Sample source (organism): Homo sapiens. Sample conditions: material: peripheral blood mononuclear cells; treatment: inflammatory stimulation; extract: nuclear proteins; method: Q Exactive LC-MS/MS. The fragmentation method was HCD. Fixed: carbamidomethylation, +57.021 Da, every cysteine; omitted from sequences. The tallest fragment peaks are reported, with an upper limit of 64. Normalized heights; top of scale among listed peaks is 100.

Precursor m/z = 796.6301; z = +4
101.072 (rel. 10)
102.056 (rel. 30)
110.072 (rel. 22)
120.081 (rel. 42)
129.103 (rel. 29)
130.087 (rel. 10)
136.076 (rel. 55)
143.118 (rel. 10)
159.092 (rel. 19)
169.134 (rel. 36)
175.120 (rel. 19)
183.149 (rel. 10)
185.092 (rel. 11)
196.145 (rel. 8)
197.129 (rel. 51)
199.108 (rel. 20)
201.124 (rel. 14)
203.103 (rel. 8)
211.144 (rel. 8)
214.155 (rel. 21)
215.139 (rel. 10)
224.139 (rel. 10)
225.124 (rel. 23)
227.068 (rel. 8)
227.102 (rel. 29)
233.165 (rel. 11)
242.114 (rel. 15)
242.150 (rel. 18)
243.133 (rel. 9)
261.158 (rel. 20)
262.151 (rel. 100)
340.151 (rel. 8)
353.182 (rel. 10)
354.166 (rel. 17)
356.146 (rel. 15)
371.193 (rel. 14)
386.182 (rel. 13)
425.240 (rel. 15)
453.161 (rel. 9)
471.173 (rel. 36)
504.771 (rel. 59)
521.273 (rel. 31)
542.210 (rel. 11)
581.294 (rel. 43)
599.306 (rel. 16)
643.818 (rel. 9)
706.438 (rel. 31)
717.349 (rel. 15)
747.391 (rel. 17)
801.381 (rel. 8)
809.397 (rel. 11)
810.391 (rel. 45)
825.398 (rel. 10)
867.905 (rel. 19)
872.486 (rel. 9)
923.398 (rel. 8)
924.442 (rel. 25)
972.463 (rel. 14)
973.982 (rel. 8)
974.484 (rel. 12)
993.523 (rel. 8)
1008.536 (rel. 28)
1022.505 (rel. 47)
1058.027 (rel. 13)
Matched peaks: 175.120 y1; 262.151 y2; 1008.536 y8; 504.771 y8(2+); 643.818 y10(2+); 717.349 y11(2+); 810.391 y12(2+); 867.905 y13(2+); 924.442 y14(2+); 973.982 y15(2+); 1022.505 y16(2+); 1058.027 y17(2+); 242.150 b2; 371.193 b3; 599.306 b5; 825.398 b7; 801.381 y12-H2O(2+); 224.139 b2-H2O; 225.124 b2-NH3; 353.182 b3-H2O; 354.166 b3-NH3; 581.294 b5-H2O; 101.072 a1; 214.155 a2; 169.134 internal-PV-CO; 183.149 internal-PL-CO; 197.129 internal-PV; 199.108 internal-PE-CO; 211.144 internal-PL; 215.139 internal-LE-CO; 227.102 internal-PE; 243.133 internal-LE; 356.146 internal-PEE; 425.240 internal-PVLD; 471.173 internal-DPEE; 542.210 internal-PEEDA; 102.056 imm. E; 110.072 imm. H; 120.081 imm. F; 136.076 imm. Y; 159.092 imm. W; 974.484 y15(2+) 13C
Peptide candidates: {"QLELDPEEDAPVLDWFYDHQPLRDSR": "secure, 99%"}
Modifications: none
Molecular formula: C142H207N37O47
Calculated monoisotopic mass: 3182.4945 Da
Intensity explained: 77%
Protein match: Pre-mRNA-processing-splicing factor 8 (PRPF8, Q6P2Q9)
Location: 192-217
Species: Homo sapiens
Observed mass: 3182.491 Da